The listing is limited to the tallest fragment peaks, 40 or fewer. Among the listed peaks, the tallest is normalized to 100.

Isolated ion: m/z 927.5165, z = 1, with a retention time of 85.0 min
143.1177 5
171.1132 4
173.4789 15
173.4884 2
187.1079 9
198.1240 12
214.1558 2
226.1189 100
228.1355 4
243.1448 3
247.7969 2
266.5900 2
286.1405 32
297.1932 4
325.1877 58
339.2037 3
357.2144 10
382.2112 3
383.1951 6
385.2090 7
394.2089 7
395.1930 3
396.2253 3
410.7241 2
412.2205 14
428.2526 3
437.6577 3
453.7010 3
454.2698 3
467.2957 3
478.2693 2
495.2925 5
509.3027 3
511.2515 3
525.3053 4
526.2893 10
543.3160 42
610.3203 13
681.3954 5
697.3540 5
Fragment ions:
543.3160  y5
171.1132  b2
286.1405  b3
385.2090  b4
610.3203  b6
428.2526  y4-H2O
525.3053  y5-H2O
526.2893  y5-NH3
143.1177  a2
357.2144  a4
325.1877  int VPQ
412.2205  int PQVS
Match: GLDVPQVSL 0.98
Elemental formula: C41H70N10O14
Precursor mass error: +2.1 ppm
Protein's organism: Homo sapiens
Observed mass: 926.509 Da

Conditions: The analysed material came from Homo sapiens. Conditions of this sample: run type: fraction series; strain: SK-N-MC expressing HLA-A*02:01; material: cells; health: Ewing sarcoma; treatment: untreated; extract: HLA class I peptides (bb7.2 immunoprecipitation); fraction: 3. No digest: the peptides were measured without adding a protease. The mass spectrometer was Orbitrap Fusion.